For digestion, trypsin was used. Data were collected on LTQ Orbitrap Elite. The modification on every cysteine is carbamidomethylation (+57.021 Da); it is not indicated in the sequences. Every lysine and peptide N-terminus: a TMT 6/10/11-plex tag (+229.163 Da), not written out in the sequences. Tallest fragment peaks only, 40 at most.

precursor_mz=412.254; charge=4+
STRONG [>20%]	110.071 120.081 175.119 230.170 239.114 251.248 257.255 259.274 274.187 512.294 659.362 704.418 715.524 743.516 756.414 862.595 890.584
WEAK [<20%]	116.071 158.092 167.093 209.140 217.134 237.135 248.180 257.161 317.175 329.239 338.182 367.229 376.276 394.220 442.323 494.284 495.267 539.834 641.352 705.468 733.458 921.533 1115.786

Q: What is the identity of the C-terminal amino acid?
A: It is arginine (R).

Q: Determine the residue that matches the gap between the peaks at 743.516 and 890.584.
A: Difference 147.068, in line with phenylalanine (F) (residue mass 147.068).

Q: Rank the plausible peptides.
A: KGVFPFTHVR
Confidence: 0.99

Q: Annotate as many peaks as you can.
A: imm F at 120.081, y4 at 512.294, y1 at 175.119, cleaved tag at 230.170, imm H at 110.071, b3 at 743.516, y5 at 659.362, b4 at 890.584, a3 at 715.524, a4 at 862.595, y2 at 274.187, int. TH at 239.114, y6 at 756.414, y3-NH3 at 394.220, int. HV at 237.135, int. HV-CO at 209.140, y2-NH3 at 257.161, y4-NH3 at 495.267, y1-NH3 at 158.092, y4-H2O at 494.284, y5-H2O at 641.352, int. THV at 338.182

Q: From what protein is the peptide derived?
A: Proto-oncogene C-crk (MGAL_10B014423, A0A8B6EKI7), residues 243 to 252.

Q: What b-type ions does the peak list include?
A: b3 and b4.